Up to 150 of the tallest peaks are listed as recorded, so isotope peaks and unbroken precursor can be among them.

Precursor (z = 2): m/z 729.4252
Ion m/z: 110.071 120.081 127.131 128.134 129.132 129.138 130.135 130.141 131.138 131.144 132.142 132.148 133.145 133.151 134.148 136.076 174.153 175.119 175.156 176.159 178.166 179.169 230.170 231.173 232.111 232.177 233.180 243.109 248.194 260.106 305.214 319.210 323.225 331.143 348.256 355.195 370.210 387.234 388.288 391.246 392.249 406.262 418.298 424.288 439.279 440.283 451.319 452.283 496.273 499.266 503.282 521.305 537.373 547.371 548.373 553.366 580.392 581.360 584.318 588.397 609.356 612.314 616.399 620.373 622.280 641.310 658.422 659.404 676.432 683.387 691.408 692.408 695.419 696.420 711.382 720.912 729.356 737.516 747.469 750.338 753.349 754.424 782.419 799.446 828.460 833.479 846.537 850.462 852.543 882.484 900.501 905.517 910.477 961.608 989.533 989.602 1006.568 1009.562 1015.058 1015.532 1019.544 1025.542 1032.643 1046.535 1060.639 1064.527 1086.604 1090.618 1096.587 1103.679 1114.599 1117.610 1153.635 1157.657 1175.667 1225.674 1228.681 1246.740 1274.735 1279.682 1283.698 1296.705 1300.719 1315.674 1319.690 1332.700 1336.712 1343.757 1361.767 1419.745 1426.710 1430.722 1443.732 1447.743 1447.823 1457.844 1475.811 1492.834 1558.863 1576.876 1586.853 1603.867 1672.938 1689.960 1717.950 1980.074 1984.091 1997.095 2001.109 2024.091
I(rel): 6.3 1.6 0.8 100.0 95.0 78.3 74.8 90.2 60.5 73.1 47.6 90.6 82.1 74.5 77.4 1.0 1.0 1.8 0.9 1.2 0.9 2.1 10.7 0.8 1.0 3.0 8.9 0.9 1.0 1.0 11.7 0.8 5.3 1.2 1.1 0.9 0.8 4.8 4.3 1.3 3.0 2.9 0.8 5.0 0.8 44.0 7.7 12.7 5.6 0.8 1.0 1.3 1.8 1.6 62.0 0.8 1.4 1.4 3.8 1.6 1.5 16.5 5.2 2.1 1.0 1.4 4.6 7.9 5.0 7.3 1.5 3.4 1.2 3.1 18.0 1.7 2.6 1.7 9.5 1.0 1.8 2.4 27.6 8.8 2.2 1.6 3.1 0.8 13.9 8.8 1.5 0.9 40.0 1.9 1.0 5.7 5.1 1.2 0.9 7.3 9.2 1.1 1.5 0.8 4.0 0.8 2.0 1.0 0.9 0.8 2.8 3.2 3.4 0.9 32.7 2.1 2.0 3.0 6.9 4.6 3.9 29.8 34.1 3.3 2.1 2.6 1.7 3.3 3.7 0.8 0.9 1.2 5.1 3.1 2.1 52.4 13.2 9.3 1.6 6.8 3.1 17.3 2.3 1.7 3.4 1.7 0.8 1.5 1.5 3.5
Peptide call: (+304.21)-FC(+57.02)VAQPK(+304.21)
How sure: 0.99
Mods: a TMTpro tag on the N-terminus, carbamidomethylation on C2 and a TMTpro tag on K7 | Elemental formula: C54[13C]14H110N12[15N]4O16S | Error: +0.1 ppm | Intensity explained: 74% | Backbone bonds with an ion: 6 of 6 | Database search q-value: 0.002 | From protein: Glutamate-rich 5 (Erich5, F1M6T7) | Protein positions: 48-54 | Species: Rattus norvegicus | Observed mass: 1456.836 Da | Order taken from the database: none
Matched peaks: immonium F (120.081), reporter (127.131), reporter (128.134), reporter (129.132), reporter (129.138), reporter (130.135), reporter (130.141), reporter (131.138), reporter (131.144), reporter (132.142), reporter (132.148), reporter (133.145), reporter (133.151), reporter (134.148), whole tag (305.214), int. C(+57.02)VA (331.143), a(1) (424.288), y(1) (451.319), b(1) (452.283), y(2) (548.373), a(2) (584.318), b(2) (612.314), y(3)-H2O (658.422), y(3)-NH3 (659.404), y(3) (676.432), a(3) (683.387), b(3) (711.382), parent-NH3 2+ (720.912), y(4) (747.469), a(4) (754.424), b(4) (782.419), y(5) (846.537), a(5) (882.484), b(5) (910.477), y(6) (1006.568), parent (1457.844)

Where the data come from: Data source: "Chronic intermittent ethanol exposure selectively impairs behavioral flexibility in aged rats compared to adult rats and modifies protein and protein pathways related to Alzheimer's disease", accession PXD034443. The material is from Rattus norvegicus. Sample conditions: material: hippocampus; time: aged (70 weeks old at start); tmt mix: ethanol gavage and water gavage rats; fraction: 16. Protein digestion was performed with trypsin. Spectrometer: Q Exactive HF.